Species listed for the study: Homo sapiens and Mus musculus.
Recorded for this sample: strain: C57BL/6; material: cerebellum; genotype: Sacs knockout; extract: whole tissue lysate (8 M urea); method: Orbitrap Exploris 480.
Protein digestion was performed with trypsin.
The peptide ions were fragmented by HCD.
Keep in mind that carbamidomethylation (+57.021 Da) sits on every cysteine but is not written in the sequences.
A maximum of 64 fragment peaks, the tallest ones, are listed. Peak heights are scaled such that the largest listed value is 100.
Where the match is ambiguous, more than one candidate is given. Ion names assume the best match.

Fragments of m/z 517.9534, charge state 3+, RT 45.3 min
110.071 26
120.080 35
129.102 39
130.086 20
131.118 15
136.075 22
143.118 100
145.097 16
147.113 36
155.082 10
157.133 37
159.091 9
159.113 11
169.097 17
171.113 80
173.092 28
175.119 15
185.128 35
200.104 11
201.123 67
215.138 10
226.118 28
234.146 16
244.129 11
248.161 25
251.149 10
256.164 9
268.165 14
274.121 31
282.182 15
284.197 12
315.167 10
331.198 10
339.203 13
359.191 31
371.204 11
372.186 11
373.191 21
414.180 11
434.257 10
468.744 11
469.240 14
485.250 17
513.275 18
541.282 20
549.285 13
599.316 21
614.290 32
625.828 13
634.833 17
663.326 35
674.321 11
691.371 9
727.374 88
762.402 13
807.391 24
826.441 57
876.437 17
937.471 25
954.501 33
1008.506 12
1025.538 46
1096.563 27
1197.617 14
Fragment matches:
147.113 y(1)
234.146 y(2)
371.204 y(3)
485.250 y(4)
614.290 y(5)
727.374 y(6)
826.441 y(7)
954.501 y(8)
1025.538 y(9)
513.275 y(9)++
1096.563 y(10)
1197.617 y(11)
599.316 y(11)++
634.833 y(12)++
691.371 y(13)++
171.113 b(2)
284.197 b(3)
129.102 y(1)-H2O
130.086 y(1)-NH3
937.471 y(8)-NH3
468.744 y(8)-H2O++
469.240 y(8)-NH3++
1008.506 y(9)-NH3
625.828 y(12)-H2O++
143.118 a(2)
145.097 internal-AT-CO
155.082 internal-AT-H2O
157.133 internal-AL-CO
173.092 internal-AT
185.128 internal-AL
200.104 internal-AQ
226.118 internal-ATA-H2O
244.129 internal-ATA
256.164 internal-ALA
315.167 internal-ATAA
372.186 internal-TAAQ
110.071 Imm-H
Leading candidate: VALATAAQVLENHSK, confident, 99%
Mods: none; Molecular formula: C67H114N20O22; Monoisotopic mass: 1550.8417 Da; Bond coverage: 13 of 14; Precursor neutral mass: 1550.838 Da
Probably co-isolated: LCVPAMNVNDSVTK/3 at m/z 516.59, with y(2) 248.161, b(2) 274.121, b(3) 373.191, b(5) 541.282, y(5) 549.285, y(6) 663.326, y(7) 762.402, y(8) 876.437